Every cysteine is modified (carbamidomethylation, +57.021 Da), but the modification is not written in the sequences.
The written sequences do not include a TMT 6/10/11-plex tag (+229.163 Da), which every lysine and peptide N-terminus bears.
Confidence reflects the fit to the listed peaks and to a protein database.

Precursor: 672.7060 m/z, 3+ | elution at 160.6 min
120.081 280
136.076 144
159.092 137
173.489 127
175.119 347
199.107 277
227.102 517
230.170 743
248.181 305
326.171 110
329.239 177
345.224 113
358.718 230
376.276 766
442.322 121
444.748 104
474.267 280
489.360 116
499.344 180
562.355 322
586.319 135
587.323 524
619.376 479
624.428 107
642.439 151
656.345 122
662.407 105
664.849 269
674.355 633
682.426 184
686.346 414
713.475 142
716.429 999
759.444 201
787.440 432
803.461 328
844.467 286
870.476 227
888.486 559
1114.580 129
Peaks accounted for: y1 +K 376.276; y2 +W 562.355; y3 +G 619.376; y4 +P 716.429; y4²⁺ 358.718; y5 +S 803.461; b3 +ELD 587.323; b4 +S 674.355; b5 +I 787.440; b6 +T 888.486; b8 +PE 1114.580; b4-H2O 656.345; b6-H2O 870.476; a5 759.444; int. TP 199.107; int. PE 227.102; int. PEV 326.171; imm W 159.092; intact tag 230.170
Putative peptide: ELDSITPEVSPGWK (0.99)
Elemental formula: C86[13C]8H148N18[15N]2O28 | Error: -1.0 ppm | Bond coverage: 10 of 13 | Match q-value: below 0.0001 | Measured neutral mass: 2015.096 Da | Residues the ladder does not order: E1-D3, P7-E8

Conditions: Sample organism: Sus scrofa domesticus. Sample details: strain: Large White; material: myocardial tissue. Peptides were produced with trypsin as the protease. Recorded with HCD fragmentation (instrument: Orbitrap Fusion).